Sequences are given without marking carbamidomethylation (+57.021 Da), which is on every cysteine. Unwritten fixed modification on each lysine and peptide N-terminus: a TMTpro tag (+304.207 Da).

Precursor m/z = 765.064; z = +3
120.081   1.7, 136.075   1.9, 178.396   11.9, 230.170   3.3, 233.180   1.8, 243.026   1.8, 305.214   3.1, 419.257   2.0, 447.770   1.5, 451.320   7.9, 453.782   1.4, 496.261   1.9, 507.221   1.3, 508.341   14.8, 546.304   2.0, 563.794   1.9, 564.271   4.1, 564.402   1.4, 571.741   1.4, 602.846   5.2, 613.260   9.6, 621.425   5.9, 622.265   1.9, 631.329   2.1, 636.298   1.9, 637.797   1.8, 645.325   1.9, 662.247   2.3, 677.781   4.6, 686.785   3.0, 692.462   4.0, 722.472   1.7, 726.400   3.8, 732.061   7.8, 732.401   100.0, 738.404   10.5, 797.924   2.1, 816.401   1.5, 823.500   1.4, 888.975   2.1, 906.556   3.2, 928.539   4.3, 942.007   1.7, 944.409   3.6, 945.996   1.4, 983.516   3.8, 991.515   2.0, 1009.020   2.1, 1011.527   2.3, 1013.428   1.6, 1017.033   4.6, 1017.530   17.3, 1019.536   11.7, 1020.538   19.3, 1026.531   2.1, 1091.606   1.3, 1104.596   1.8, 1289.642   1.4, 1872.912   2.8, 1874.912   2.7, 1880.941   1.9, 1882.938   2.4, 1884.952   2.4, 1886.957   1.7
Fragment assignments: -
Match: no peptide assigned

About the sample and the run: The sample analysed here came from Homo sapiens. Sample conditions: extract: phosphopeptide enrichment (Fe-NTA). Enzyme: trypsin. Fragmentation was carried out by HCD, with Orbitrap Fusion Lumos as the instrument.